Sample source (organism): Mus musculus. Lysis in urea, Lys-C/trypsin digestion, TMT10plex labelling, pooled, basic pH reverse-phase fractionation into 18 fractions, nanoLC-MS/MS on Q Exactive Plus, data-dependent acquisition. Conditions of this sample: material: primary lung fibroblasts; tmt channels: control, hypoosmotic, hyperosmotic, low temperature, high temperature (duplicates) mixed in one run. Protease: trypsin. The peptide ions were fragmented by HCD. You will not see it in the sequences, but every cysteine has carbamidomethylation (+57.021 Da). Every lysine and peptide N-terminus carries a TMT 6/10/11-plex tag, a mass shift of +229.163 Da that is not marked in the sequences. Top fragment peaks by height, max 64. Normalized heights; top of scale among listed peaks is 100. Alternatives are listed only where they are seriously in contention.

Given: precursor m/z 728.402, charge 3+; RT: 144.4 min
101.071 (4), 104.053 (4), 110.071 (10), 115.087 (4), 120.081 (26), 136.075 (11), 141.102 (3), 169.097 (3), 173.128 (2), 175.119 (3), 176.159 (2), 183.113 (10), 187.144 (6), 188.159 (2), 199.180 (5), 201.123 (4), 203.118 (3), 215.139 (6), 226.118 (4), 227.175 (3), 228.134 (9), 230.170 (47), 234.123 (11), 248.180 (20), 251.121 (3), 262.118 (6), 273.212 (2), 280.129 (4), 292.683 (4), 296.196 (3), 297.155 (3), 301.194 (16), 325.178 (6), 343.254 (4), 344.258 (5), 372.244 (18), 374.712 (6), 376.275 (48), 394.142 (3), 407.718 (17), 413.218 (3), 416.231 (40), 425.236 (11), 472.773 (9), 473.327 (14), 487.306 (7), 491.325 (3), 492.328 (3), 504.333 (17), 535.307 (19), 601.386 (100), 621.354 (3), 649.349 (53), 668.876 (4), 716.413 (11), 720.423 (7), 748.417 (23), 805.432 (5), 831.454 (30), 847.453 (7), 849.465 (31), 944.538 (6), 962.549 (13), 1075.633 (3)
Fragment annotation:
601.386: y3+
649.349: b4+
376.275: y1+
230.170: tag ion
849.465: b6+
831.454: b6-H2O+
120.081: F immonium
748.417: b5+
535.307: b3+
372.244: b2+
504.333: y2+
301.194: y3++
962.549: b7+
136.075: Y immonium
716.413: y4+
234.123: NF-CO internal
183.113: VT-H2O internal
228.134: LN internal
487.306: y2-NH3+
720.423: a5+
847.453: y5+
262.118: NF internal
944.538: b7-H2O+
215.139: TL internal
187.144: TL-CO internal
199.180: LL-CO internal
226.118: PQ internal
101.071: Q immonium
292.683: y3-NH3++
201.123: VT internal
104.053: M immonium
621.354: a4+
227.175: LL internal
1075.633: b8+
394.142: FMD internal
173.128: VT-CO internal
273.212: a1+
Peptide call: AAYNVTLLNFMDPQK (confidence 99%)
PTMs: only the fixed ones
Chemical formula: C94[13C]8H161N21[15N]2O27S
Theoretical neutral mass: 2182.1862 Da
Matched intensity: 75%
Cleavages seen: 12 of 14
Protein's organism: Mus musculus
Precursor neutral mass: 2182.184 Da
Order not shown by the fragments: A1-A2, N9-F10